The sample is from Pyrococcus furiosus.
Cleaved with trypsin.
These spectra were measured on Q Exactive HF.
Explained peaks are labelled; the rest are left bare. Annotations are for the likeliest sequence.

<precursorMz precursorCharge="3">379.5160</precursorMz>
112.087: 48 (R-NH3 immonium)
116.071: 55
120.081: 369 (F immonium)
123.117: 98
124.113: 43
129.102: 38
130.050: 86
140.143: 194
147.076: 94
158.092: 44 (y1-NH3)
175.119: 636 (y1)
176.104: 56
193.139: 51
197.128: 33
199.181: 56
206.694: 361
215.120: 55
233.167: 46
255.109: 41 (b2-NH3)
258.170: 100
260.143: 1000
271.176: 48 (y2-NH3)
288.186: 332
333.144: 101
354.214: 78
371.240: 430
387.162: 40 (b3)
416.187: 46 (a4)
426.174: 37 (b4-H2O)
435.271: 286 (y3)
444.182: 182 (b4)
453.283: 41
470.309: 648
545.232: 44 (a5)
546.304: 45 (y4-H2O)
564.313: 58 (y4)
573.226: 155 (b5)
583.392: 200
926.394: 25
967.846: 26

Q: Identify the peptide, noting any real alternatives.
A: DRDGEEFLR
Confidence in the match: 99%